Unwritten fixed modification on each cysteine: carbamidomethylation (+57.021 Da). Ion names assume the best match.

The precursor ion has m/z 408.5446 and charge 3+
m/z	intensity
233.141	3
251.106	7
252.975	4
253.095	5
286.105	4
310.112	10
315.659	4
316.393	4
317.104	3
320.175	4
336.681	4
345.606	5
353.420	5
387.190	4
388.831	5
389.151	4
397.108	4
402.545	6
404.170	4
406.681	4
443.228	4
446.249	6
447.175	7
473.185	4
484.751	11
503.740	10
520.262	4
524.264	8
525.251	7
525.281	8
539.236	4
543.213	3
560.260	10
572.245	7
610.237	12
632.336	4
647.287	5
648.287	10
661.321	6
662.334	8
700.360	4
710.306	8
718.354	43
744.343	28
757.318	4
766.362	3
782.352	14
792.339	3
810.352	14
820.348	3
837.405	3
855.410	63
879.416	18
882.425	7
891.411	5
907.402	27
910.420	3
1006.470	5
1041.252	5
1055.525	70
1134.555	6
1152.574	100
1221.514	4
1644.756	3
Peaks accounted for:
y4: 524.264
y5 +H: 661.321
y6 +G: 718.354
y7 +H: 855.410
y8++ +I: 484.751
y9 +S: 1055.525
y10 +P: 1152.574
b7: 700.360
y7-H2O: 837.405
y10-H2O: 1134.555
p-H2O+++: 402.545
internal HD: 253.095
internal GHD: 310.112
internal HGHD: 447.175
First choice: APSIHGHDYVK - confident, 99%
Modifications: none
Elemental formula: C55H82N16O16
Cleavages seen: 7 of 10
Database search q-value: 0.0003
Protein's organism: Mus musculus
Specificity: one end was not made by the enzyme
Residues the ladder does not order: D8-K11

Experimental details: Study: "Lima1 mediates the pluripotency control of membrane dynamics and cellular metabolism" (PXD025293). Sample from Mus musculus. Recorded for this sample: treatment: proximity-dependent biotinylation of Lima1 interactors; extract: anti-biotin antibody enrichment of biotinylated peptides. Digested with trypsin. These spectra were measured on timsTOF Pro. Peaks come from MaxQuant's processed lists, in which most multiply charged fragments are given as 1+.